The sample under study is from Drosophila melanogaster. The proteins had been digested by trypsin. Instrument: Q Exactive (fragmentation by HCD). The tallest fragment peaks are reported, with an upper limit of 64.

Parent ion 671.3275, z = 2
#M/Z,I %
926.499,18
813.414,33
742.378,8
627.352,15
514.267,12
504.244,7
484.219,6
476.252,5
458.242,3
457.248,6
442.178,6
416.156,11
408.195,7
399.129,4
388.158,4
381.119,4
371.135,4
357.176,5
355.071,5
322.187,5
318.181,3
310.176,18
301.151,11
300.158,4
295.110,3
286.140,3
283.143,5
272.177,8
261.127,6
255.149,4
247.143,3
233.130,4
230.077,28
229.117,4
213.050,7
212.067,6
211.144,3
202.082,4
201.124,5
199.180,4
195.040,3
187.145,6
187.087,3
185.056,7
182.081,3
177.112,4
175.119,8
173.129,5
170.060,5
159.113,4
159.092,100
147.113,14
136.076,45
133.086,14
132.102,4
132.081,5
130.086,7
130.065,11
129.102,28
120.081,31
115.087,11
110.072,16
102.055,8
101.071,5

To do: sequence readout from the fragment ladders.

In neutral form, the 2+ precursor at m/z 671.3275 has a mass of 1340.640 Da.

The y-ion series, read from the C-terminus, with a start of 19.018 (water plus a proton):
y1 147.113: +128.095 = K
y2 310.176: +163.063 = Y
y3 457.248: +147.072 = F
y4 514.267: +57.019 = G
y5 627.352: +113.085 = L/I
y6 742.378: +115.026 = D
y7 813.414: +71.036 = A
y8 926.499: +113.085 = L/I
Delta (MH+ - last y): 415.15 = an unassigned stretch

b ladder (N-terminus first), start = proton (1.007):
b2 230.077: +229.070 = a gap that fits D + N (order open)
b3 416.156: +186.079 = W

Putting the steps together: [229.070 Da]WLADLGFYK. This is not a full sequence. Mass does not tell L from I, so L stands for either.

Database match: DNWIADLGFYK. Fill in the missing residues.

Gap 229.070 -> DN (229.070)
Whole peptide: calculated 1340.640 Da, measured 1340.640.

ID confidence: secure
Identified fragments: 120.08 immonium F, 129.10 y1-H2O, 130.09 y1-NH3, 136.08 immonium Y, 147.11 y1, 159.09 immonium W, 201.12 DL-CO internal, 202.08 a2, 212.07 b2-H2O, 213.05 b2-NH3, 229.12 DL internal, 230.08 b2, 286.14 DLG internal, 300.16 IAD internal, 310.18 y2, 318.18 LGF internal, 357.18 ADLG internal, 388.16 a3, 399.13 b3-NH3, 416.16 b3, 457.25 y3, 514.27 y4, 627.35 y5, 742.38 y6, 813.41 y7, 926.50 y8